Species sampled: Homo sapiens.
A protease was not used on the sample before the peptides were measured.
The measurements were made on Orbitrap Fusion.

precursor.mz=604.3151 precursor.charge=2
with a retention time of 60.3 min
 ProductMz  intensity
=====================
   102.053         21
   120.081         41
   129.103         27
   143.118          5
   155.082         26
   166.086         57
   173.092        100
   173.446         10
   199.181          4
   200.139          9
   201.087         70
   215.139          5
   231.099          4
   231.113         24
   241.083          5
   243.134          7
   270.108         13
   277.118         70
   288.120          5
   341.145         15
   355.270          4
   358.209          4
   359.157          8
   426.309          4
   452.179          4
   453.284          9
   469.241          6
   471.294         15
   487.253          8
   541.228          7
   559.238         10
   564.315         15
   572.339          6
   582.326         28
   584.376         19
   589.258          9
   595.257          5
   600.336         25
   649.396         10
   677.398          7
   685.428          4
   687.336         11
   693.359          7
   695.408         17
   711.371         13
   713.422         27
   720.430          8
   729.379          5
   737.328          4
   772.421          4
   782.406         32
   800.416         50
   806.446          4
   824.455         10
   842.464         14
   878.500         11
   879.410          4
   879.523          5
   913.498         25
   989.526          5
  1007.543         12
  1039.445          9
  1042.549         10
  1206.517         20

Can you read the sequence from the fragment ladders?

The precursor is at m/z 604.3151, its charge is 2+, and its neutral mass is 1206.616 Da.

y series | from C-terminus | start H2O + H+ (19.018):
y1 166.086: +147.068 = F
y? 649.396: +483.310 = an unassigned stretch
y? 720.430: +71.034 = A
y? 878.500: +158.070 = perhaps A + S, or G + T (order unknown)
y? 1007.543: +129.043 = E
The whole peptide (MH+) lies 200.08 above the last y ion, matching perhaps A + E, or C + P (order unknown)

b series, read from the N-terminus, beginning at a proton (1.007):
b2 201.087: +200.080 = perhaps A + E, or C + P (order unknown)
b? 559.238: +358.151 = an unassigned stretch
b? 687.336: +128.098 = K
b? 800.416: +113.080 = L/I
b? 913.498: +113.082 = L/I
b? 1042.549: +129.051 = E
From the end of the b ladder to the whole peptide (MH+, less water): 147.06 = F

The steps fix (200.080 Da)E(158.070 Da)AKLLEF, where a mass stands for residues that they leave open. Leu and Ile weigh the same, so both are written L.

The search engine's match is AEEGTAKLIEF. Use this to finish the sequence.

200.080: AE, 200.080 by calculation
158.070: GT, 158.069 by calculation
Peptide mass: 1206.613 Da (calculated).

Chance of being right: 0.99
Interpreted peaks: F immonium 120.081, y1 166.086, a2 173.092, int AK 200.139, b2 201.087, int IE-CO 215.139, int IE 243.134, int EGT-H2O 270.108, y2-H2O 277.118, int EGT 288.120, int KLI 355.270, int GTAK 358.209, int EGTA 359.157, int AKLI 426.309, b6-H2O 541.228, b6 559.238, y5 649.396, b7 687.336, y6 720.430, a8 772.421, b8-H2O 782.406, b8 800.416, y8 878.500, b9 913.498, y9-H2O 989.526, y9 1007.543, b10 1042.549